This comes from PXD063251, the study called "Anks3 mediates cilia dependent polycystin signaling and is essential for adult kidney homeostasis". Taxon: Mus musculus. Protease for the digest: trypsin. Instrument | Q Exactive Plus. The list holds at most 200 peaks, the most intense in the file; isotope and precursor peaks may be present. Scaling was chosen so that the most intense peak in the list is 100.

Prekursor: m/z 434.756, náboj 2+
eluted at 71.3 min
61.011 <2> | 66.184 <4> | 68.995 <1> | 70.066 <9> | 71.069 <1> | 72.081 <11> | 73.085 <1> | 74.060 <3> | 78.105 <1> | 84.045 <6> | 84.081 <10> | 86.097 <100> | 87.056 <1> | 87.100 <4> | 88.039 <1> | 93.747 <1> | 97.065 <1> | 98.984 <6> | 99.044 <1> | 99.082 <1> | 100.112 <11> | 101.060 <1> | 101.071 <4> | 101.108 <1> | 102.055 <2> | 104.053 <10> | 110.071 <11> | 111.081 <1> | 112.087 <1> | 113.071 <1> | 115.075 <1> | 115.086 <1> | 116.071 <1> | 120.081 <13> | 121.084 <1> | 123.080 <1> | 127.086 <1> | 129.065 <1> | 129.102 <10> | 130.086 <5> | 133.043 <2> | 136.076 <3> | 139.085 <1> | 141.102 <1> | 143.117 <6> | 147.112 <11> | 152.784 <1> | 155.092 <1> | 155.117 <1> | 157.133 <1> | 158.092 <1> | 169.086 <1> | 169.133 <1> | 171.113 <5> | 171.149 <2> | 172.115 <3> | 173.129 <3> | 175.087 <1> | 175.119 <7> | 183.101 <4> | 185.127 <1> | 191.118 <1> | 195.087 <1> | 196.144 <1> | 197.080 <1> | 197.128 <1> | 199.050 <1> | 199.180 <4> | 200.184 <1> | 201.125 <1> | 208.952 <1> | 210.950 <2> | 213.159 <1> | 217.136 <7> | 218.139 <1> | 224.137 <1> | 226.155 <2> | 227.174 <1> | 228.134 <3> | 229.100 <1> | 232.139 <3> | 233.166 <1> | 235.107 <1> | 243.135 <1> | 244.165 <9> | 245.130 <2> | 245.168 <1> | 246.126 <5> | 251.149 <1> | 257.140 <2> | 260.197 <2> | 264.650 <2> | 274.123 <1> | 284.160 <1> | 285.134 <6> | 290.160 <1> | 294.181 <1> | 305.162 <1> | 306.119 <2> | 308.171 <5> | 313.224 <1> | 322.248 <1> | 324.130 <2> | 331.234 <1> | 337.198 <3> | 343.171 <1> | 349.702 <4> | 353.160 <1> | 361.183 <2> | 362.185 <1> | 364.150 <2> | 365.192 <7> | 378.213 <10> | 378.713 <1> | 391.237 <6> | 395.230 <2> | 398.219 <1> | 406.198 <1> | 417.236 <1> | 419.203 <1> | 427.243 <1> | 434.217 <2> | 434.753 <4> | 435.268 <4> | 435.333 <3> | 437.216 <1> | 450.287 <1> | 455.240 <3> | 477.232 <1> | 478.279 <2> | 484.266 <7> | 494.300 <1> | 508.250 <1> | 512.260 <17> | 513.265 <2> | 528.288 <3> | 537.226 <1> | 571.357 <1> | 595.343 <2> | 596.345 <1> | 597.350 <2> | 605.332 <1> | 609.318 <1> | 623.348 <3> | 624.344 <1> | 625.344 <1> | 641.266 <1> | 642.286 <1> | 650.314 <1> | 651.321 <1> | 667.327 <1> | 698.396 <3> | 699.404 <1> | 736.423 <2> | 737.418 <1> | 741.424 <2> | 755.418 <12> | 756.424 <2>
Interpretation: LGGLHFPK
Posterior probability: 0.99
Other candidates: none in contention
Modified residues: none
Molecular formula: C42H65N11O9
Calculated mass: 867.4967 Da
Matched intensity: 56%
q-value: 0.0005
Protein: THO complex subunit 5 homolog (Thoc5, Q8BKT7)
Precursor neutral mass: 867.497 Da
Order taken from the database: none
Peak identities:
- Imm-L/I, 86.10
- Imm-F, 120.08
- y7, 755.42
- y1, 147.11
- Imm-H, 110.07
- y1-H2O, 129.10
- y7 2+, 378.21
- Imm-K-NH3, 84.08
- Imm-P, 70.07
- y2, 244.17
- int(GGLH), 365.19
- a2, 143.12
- y3, 391.24
- int(HF), 285.13
- b2, 171.11
- y1-NH3, 130.09
- int(GLH), 308.17
- Imm-L/I isotope, 87.10
- y6 2+, 349.70
- precursor 2+, 434.75
- y4, 528.29
- b3, 228.13
- int(GLHF), 455.24
- y6, 698.40
- y7 isotope, 756.42
- y2-H2O, 226.16
- b5, 478.28
- y4 2+, 264.65
- a6, 597.35
- int(HF-CO), 257.14
- Imm-F isotope, 121.08
- y7 2+ isotope, 378.71
- b6, 625.34
- Imm-K, 101.11
- int(LH), 251.15
- int(LHF), 398.22
- y2 isotope, 245.17
- y5-NH3, 624.34
- y6 isotope, 699.40
- Imm-P isotope, 71.07